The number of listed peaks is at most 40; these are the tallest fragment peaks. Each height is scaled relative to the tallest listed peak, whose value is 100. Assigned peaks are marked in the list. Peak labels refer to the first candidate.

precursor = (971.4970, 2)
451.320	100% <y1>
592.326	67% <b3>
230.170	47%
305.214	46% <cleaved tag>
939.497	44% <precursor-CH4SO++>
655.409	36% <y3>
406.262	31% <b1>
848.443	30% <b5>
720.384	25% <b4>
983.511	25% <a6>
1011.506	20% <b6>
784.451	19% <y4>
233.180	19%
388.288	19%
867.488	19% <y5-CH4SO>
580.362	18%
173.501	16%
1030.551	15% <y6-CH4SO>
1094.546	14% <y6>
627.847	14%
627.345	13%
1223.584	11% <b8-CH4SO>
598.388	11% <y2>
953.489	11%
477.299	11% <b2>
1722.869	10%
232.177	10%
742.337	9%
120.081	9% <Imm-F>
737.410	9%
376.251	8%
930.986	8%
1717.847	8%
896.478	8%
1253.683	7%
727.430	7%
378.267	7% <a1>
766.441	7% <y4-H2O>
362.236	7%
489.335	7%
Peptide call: [TMTpro]-TADQQYM[Oxidation]EGFK[TMTpro] (0.99)
Calculated mass: 1940.9799 Da; Precursor error: -0.2 ppm; Bond coverage: 10 of 10; Stretches of unproven order: none

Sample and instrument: Source species: Rattus norvegicus. Conditions of this sample: material: whole brain. The proteins were cleaved with trypsin. Note that the data were acquired on Orbitrap Fusion with HCD fragmentation.